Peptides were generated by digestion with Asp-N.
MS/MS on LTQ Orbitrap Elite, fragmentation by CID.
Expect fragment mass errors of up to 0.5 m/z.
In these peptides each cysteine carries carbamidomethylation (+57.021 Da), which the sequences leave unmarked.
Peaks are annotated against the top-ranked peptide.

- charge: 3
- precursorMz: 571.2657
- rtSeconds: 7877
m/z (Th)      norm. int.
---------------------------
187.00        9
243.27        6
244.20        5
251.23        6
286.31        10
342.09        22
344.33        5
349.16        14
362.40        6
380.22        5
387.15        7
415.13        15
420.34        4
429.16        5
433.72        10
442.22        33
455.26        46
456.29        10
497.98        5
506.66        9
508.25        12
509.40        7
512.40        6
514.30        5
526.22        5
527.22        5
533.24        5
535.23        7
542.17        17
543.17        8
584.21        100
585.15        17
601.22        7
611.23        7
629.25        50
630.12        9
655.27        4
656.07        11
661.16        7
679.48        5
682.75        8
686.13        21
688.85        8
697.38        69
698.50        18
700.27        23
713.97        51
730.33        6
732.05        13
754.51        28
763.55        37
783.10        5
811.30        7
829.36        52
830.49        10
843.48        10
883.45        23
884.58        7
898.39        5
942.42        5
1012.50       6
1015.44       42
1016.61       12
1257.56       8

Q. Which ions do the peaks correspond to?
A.
  187.00 b2
  342.09 y3
  349.16 y6^2
  387.15 a4
  415.13 b4 or b8^2
  442.22 y7^2
  455.26 y4
  456.29 y4 M+1
  506.66 y8^2
  508.25 b9^2
  533.24 y9-H2O^2
  542.17 y9^2
  584.21 y5
  585.15 y5 M+1
  611.23 b6-H2O
  629.25 b6 or b11^2
  686.13 b12^2
  697.38 y6
  698.50 y6 M+1
  700.27 b7
  713.97 y12^2
  754.51 b13^2 or y13-H2O^2
  763.55 y13^2
  783.10 b14^2
  811.30 b8-H2O
  829.36 b8
  830.49 b8 M+1
  883.45 y7
  884.58 y7 M+1
  1012.50 y8
  1015.44 b9
  1016.61 b9 M+1
  1257.56 b11

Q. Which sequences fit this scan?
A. DAVEDVAEWLEIHGE (0.99)

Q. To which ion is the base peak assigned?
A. Peak at m/z 584.21, assigned y5: the last 5 residues (EIHGE), charge 1+.